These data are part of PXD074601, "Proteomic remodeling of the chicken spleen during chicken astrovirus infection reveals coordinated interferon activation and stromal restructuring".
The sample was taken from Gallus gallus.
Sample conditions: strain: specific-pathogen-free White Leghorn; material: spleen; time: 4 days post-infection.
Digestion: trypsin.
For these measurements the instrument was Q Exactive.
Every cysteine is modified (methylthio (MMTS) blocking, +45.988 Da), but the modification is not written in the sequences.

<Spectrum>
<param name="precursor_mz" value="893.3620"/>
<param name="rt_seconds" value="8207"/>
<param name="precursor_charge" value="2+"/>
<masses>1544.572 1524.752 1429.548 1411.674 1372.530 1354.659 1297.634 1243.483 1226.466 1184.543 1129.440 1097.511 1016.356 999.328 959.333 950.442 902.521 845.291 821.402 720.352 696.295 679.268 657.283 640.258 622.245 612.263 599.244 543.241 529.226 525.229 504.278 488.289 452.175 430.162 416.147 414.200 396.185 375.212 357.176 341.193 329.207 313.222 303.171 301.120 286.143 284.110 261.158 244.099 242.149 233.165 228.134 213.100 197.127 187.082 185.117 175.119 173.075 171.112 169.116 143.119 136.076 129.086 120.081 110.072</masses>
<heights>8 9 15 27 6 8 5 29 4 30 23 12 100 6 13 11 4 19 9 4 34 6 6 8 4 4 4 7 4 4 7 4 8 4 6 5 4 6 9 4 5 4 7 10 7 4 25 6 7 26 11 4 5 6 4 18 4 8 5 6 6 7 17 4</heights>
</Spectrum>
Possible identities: {"AGLDGENIGNCPFCQR": "confident, 99%"}
Backbone bonds with an ion: 12 of 15
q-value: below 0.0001
Precursor neutral mass: 1784.709 Da
Annotation: 175.119: y1 | 452.175: y3 | 599.244: y4 | 696.295: y5 | 845.291: y6 | 959.333: y7 | 1016.356: y8 | 1129.440: y9 | 1243.483: y10 | 622.245: y10++ | 1372.530: y11 | 1429.548: y12 | 1544.572: y13 | 242.149: b3 | 357.176: b4 | 414.200: b5 | 543.241: b6 | 657.283: b7 | 679.268: y5-NH3 | 999.328: y8-NH3 | 1226.466: y10-NH3 | 396.185: b5-H2O | 525.229: b6-H2O | 640.258: b7-NH3 | 143.119: int GL-CO | 171.112: int GL | 228.134: int NI | 120.081: imm F
Another precursor seems to contribute: LFIGGLSFETTDESLR, charge 2, m/z 892.96; its peaks: 261.158: b2 | 488.289: b5 | 504.278: y4 | 720.352: y6 | 821.402: y7 | 950.442: y8 | 1097.511: y9 | 1184.543: y10 | 1297.634: y11 | 1411.674: y13 | 1524.752: y14